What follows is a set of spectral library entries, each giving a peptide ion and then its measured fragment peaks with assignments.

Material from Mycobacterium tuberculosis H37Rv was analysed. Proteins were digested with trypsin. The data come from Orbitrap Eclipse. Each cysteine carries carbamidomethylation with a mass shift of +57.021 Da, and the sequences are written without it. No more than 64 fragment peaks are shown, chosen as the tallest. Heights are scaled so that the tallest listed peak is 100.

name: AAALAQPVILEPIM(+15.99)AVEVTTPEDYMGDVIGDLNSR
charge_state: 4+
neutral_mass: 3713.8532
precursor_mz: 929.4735
mz: [120.081, 136.076, 169.097, 169.133, 175.118, 181.666, 183.149, 197.128, 199.108, 211.144, 214.118, 219.080, 227.103, 262.151, 279.135, 285.156, 299.209, 310.213, 327.204, 342.131, 358.180, 370.247, 376.194, 398.240, 429.217, 438.238, 442.194, 455.261, 477.198, 489.280, 505.195, 509.274, 526.300, 528.288, 540.248, 541.261, 552.343, 604.307, 657.330, 661.328, 722.417, 756.401, 757.392, 774.412, 808.283, 835.502, 840.887, 841.384, 873.484, 909.509, 948.570, 949.567, 980.566, 988.507, 1045.528, 1047.551, 1077.631, 1087.574, 1176.575, 1198.677, 1219.621, 1339.637, 1386.800, 1387.795]
abundance: [7, 14, 8, 6, 11, 9, 7, 8, 7, 8, 18, 7, 7, 8, 7, 10, 10, 8, 15, 34, 20, 7, 9, 17, 12, 6, 9, 9, 7, 36, 12, 7, 26, 10, 8, 8, 15, 16, 13, 100, 9, 10, 8, 76, 15, 9, 6, 13, 22, 7, 8, 9, 6, 9, 53, 8, 12, 12, 14, 9, 20, 8, 6, 8]
annotation: [null, "imm(Y)", null, "internal-PV-CO", "y1+", null, "internal-PI-CO", "internal-PV", "internal-TP", "internal-PI", "b3+", "internal-M(+15.99)A", "internal-EP", "y2+", null, null, "a4+", "internal-PVI", "b4+", "internal-PED", "y3-H2O+", "a5+", "y3+", "b5+", "internal-PIM(+15.99)A", null, null, null, null, "y4+", "internal-PEDY", "b6-NH3+", "b6+", "internal-PIM(+15.99)AV", null, null, "internal-PVILE", "y5+", "internal-PIM(+15.99)AVE", "y6+", "b8+", "y7-H2O+", "y7-NH3+", "y7+", null, "b9+", "y15++", null, "y8+", null, null, null, null, "y9+", "y10+", null, "b11+", null, "y11+", null, null, "y12+", null, null]
Probability: 0.99

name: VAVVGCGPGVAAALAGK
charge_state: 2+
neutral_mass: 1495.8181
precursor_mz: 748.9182
mz: [120.081, 127.086, 129.102, 130.065, 136.076, 143.118, 147.113, 155.081, 157.097, 159.092, 171.113, 171.150, 173.128, 175.119, 181.655, 186.124, 187.087, 197.129, 204.135, 211.108, 215.140, 218.150, 225.160, 228.135, 245.097, 258.161, 268.168, 270.182, 275.171, 283.141, 286.156, 315.204, 327.206, 330.191, 380.229, 415.218, 458.275, 459.284, 601.368, 627.308, 649.306, 666.338, 674.314, 684.342, 731.393, 740.390, 770.403, 786.368, 805.399, 854.506, 868.423, 899.454, 911.534, 970.491, 1008.529, 1009.522, 1012.563, 1071.560, 1083.568, 1092.574, 1128.584, 1182.610, 1227.657, 1237.620]
abundance: [26, 33, 57, 27, 36, 31, 21, 17, 23, 16, 77, 21, 20, 47, 18, 33, 18, 23, 16, 25, 28, 22, 34, 17, 18, 36, 21, 83, 16, 21, 73, 54, 22, 58, 23, 16, 58, 32, 35, 28, 41, 17, 33, 20, 25, 15, 17, 38, 16, 32, 27, 36, 50, 58, 16, 20, 17, 28, 28, 16, 100, 68, 17, 16]
annotation: [null, null, "y1-H2O+", null, null, "a2+", "y1+", null, null, null, "b2+", null, null, null, null, "y2-H2O+", null, null, "y2+", null, null, null, null, "internal-GVA", null, null, null, "b3+", "y3+", null, null, null, "internal-AVVG", null, null, null, null, null, "y7+", null, null, null, null, null, null, null, null, null, null, "y10+", null, null, "y11+", null, null, null, null, "y12+", null, null, "y13+", null, "y14+", null]
Probability: 0.99

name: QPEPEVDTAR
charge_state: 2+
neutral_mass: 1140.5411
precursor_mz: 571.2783
mz: [158.091, 175.118, 180.113, 181.096, 181.658, 183.112, 199.107, 208.107, 209.091, 212.101, 227.102, 240.097, 242.150, 246.155, 288.202, 298.096, 310.141, 326.172, 337.151, 338.135, 347.204, 355.162, 385.195, 394.201, 432.255, 435.203, 441.203, 444.222, 457.206, 462.231, 527.296, 547.283, 553.296, 554.256, 561.301, 562.275, 564.232, 565.236, 662.267, 662.760, 671.268, 672.331, 673.330, 690.342, 710.342, 727.808, 751.379, 770.376, 777.343, 781.306, 787.396, 825.367, 826.377, 878.401, 898.429, 900.449, 902.328, 913.413, 916.438, 949.431, 950.422, 959.342, 1014.503, 1030.383]
abundance: [2, 15, 5, 12, 3, 4, 9, 30, 18, 2, 18, 3, 2, 5, 3, 3, 2, 4, 8, 17, 29, 3, 7, 41, 3, 3, 3, 5, 3, 33, 3, 2, 4, 4, 33, 100, 3, 4, 3, 3, 6, 8, 8, 17, 3, 3, 2, 3, 8, 2, 54, 2, 2, 2, 11, 9, 7, 3, 25, 3, 2, 2, 2, 2]
annotation: ["y1-NH3+", "y1+", null, null, null, null, "internal-PE-CO", "b2-H2O+", "b2-NH3+", null, "internal-PE", null, null, "y2+", null, null, null, "internal-PEV", "b3-H2O+", "b3-NH3+", "y3+", "b3+", "y7-H2O++", "y7++", null, null, null, "y4-H2O+", null, "y4+", null, null, null, null, "y5+", "precursor-H2O++", "b5-NH3+", null, null, null, null, "y6-H2O+", null, "y6+", null, null, null, "y7-NH3+", "b7-H2O+", null, "y7+", null, null, null, "y8-H2O+", null, null, null, "y8+", "b9-H2O+", null, null, null, null]
Probability: 0.99

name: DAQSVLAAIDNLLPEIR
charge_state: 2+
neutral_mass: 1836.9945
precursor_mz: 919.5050
mz: [115.325, 120.081, 136.075, 159.091, 168.214, 169.098, 169.133, 175.119, 181.653, 185.093, 197.129, 198.088, 213.087, 242.152, 252.135, 275.608, 288.204, 301.189, 315.131, 326.174, 330.192, 337.252, 352.262, 354.279, 371.195, 384.153, 397.211, 436.262, 443.210, 455.227, 464.213, 466.229, 483.220, 497.266, 514.300, 527.283, 570.298, 627.384, 756.390, 799.440, 854.510, 883.430, 901.445, 969.547, 1066.598, 1067.617, 1082.618, 1153.657, 1175.502, 1224.697, 1337.785]
abundance: [8, 15, 10, 11, 8, 11, 11, 22, 27, 14, 12, 14, 18, 10, 10, 10, 34, 13, 15, 15, 16, 22, 12, 26, 11, 53, 10, 12, 13, 11, 57, 26, 36, 13, 100, 11, 14, 27, 14, 22, 57, 19, 37, 35, 12, 12, 41, 57, 11, 72, 79]
annotation: [null, null, null, null, null, null, null, "y1+", null, null, null, null, null, null, null, null, "y2+", null, "b3+", null, null, null, null, null, "internal-AAID", "b4-H2O+", null, null, null, null, null, null, "b5-H2O+", null, "y4+", null, null, "y5+", "b8+", null, "y7+", null, null, "y8+", null, null, "y9+", "y10+", null, "y11+", "y12+"]
Probability: 0.99

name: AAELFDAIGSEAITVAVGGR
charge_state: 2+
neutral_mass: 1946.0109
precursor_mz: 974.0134
mz: [110.071, 115.087, 120.080, 129.102, 130.086, 136.076, 142.085, 143.081, 155.081, 158.092, 159.091, 169.097, 169.133, 175.119, 181.655, 183.113, 197.128, 199.108, 201.124, 204.134, 211.144, 215.139, 217.133, 227.103, 233.131, 243.134, 272.125, 272.171, 283.140, 286.168, 289.163, 300.159, 301.187, 314.175, 326.172, 330.146, 330.192, 338.183, 340.188, 360.107, 360.158, 371.197, 457.255, 459.266, 487.244, 500.269, 573.320, 645.331, 659.379, 794.291, 843.501, 997.513, 1002.547, 1059.578, 1060.562, 1116.601, 1127.455, 1135.528, 1171.603, 1229.681, 1230.683, 1240.564, 1300.722, 1415.742]
abundance: [9, 5, 10, 5, 3, 7, 3, 6, 4, 4, 8, 6, 5, 16, 14, 3, 6, 5, 4, 3, 5, 8, 3, 10, 4, 6, 11, 21, 4, 4, 6, 4, 8, 4, 5, 5, 100, 4, 4, 3, 9, 3, 17, 8, 4, 3, 3, 4, 6, 3, 4, 4, 6, 6, 4, 34, 4, 3, 4, 8, 9, 4, 9, 4]
annotation: [null, "a2+", "imm(F)", null, null, null, null, "b2+", null, "y1-NH3+", null, null, null, "y1+", null, null, null, null, null, null, null, null, null, null, null, null, "b3+", null, null, null, "y3+", null, null, null, null, null, null, null, null, null, null, null, null, "y5+", null, null, null, null, "y7+", null, "y9+", null, null, "y11+", null, "y12+", null, null, null, "y13+", "y13+ M+1", null, "y14+", "y15+"]
Probability: 0.99